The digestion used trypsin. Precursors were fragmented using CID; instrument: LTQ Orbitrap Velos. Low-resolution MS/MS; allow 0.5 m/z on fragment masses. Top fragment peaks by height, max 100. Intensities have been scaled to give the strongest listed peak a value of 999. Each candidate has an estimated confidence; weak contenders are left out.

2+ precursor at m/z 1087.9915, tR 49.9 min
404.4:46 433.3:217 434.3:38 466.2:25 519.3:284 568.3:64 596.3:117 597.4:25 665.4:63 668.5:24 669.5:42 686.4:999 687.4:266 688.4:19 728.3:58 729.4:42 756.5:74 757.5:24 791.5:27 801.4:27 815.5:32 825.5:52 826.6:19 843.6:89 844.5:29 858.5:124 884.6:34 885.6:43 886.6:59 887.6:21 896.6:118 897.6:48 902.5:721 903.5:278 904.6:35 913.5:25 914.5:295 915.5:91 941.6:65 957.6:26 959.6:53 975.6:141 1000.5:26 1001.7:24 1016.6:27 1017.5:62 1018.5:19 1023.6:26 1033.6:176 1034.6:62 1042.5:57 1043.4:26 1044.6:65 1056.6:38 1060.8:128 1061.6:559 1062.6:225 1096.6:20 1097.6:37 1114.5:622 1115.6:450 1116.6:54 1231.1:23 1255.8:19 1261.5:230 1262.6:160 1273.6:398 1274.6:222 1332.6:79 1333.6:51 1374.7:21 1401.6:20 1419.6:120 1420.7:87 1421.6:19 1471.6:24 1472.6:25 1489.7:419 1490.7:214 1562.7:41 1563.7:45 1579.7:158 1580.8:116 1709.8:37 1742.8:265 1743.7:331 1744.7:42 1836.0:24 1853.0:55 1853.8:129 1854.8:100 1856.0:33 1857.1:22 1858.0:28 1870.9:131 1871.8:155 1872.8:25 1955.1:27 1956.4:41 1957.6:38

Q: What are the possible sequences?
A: (itraq8)-QYC(cam)SAFPDTDGYFGSR (confident, 99%)

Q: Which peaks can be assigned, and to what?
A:
| m/z | ion |
|---|---|
| 466.2 | y4 |
| 686.4 | y6 +GY |
| 801.4 | y7 +D |
| 902.5 | y8 +T |
| 1017.5 | y9 +D |
| 1114.5 | y10 +P |
| 1261.5 | y11 +F |
| 1332.6 | y12 +A |
| 1419.6 | y13 +S |
| 1579.7 | y14 +C(cam) |
| 1742.8 | y15 +Y |
| 433.3 | b1 +(itraq8)-Q |
| 596.3 | b2 +Y |
| 756.5 | b3 +C(cam) |
| 843.6 | b4 +S |
| 914.5 | b5 +A |
| 1061.6 | b6 +F |
| 1273.6 | b8 +PD |
| 1374.7 | b9 +T |
| 1489.7 | b10 +D |
| 1709.8 | b12 +GY |
| 668.5 | y6-H2O |
| 1000.5 | y9-NH3 |
| 1097.6 | y10-NH3 |
| 1401.6 | y13-H2O |
| 1562.7 | y14-NH3 |
| 825.5 | b4-H2O |
| 896.6 | b5-H2O |
| 1044.6 | b6-NH3 |
| 1471.6 | b10-H2O |
| 1472.6 | b10-NH3 |
| 568.3 | a2 |
| 728.3 | a3 |
| 815.5 | a4 |
| 886.6 | a5 |
| 1033.6 | a6 |
| 434.3 | b1 13C |
| 597.4 | b2 13C |
| 687.4 | y6 13C |
| 757.5 | b3 13C |
| 844.5 | b4 13C |
| 903.5 | y8 13C |
| 915.5 | b5 13C |
| 1018.5 | y9 13C |
| 1062.6 | b6 13C |
| 1115.6 | y10 13C |
| 1262.6 | y11 13C |
| 1274.6 | b8 13C |
| 1333.6 | y12 13C |
| 1420.7 | y13 13C |
| 1490.7 | b10 13C |
| 1563.7 | y14-NH3 13C |
| 1580.8 | y14 13C |
| 1743.7 | y15 13C |

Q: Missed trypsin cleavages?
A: Count: 0.